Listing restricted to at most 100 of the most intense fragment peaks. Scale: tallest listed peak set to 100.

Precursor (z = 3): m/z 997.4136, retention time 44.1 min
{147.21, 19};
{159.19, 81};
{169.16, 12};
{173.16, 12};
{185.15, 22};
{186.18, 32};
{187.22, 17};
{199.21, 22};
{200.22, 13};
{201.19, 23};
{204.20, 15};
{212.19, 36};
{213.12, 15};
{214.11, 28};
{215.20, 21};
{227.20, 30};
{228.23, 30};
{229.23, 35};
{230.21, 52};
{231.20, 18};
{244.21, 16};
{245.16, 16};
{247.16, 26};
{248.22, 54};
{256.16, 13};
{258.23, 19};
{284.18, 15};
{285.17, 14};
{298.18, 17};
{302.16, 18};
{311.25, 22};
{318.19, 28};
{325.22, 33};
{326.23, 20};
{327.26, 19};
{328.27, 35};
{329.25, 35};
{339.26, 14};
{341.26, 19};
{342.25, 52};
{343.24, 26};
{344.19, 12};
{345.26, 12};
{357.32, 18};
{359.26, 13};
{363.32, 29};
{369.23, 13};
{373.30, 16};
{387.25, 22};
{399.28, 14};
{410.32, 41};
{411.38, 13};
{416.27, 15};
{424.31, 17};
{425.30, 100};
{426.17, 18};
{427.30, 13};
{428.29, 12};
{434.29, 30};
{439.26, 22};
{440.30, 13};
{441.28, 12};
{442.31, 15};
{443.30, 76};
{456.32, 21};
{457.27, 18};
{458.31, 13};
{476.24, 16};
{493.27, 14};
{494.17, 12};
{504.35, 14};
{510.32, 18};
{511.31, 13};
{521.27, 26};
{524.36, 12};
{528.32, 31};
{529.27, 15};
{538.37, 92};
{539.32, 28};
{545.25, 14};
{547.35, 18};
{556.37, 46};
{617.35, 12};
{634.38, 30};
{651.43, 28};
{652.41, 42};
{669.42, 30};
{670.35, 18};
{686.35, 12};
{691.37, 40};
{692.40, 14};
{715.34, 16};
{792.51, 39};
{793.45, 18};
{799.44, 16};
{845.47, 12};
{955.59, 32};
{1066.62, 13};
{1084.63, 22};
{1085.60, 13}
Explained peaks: {"159.19": "immonium W", "248.22": "y2", "691.37": "y7", "792.51": "y8", "955.59": "y9", "634.38": "y6", "434.29": "y4", "363.32": "y3", "318.19": "b3", "247.16": "b2", "1084.63": "y10", "147.21": "y1", "547.35": "y5", "793.45": "y8 13C", "715.34": "b6-NH3", "416.27": "y4-H2O", "692.40": "y7 13C", "1085.60": "y10 13C", "845.47": "b7", "345.26": "y3-H2O", "617.35": "y6-NH3"}
Leading candidate: MDAWNNLDSAEDWDNEEYTGSLADTK
Probability: 99%
Modified residues: none; Monoisotopic mass: 2989.2196 Da; Precursor mass error: -0.2 ppm; Intensity explained: 23%; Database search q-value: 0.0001; From protein: Protein lingerer isoform X1 (LOC413433, A0A7M7L6C8); Protein positions: 249-274; Stretches of unproven order: M1-D2, W4-L7, D8-E16

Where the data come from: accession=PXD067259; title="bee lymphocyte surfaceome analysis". The analysed material came from Apis mellifera. Sample details: material: hemocytes; extract: cell-surface tryptic shaving peptides. The protease used was trypsin. The fragmentation method was HCD, and the measurements were made on Orbitrap Exploris 240. Fragment tolerance: 0.5 m/z.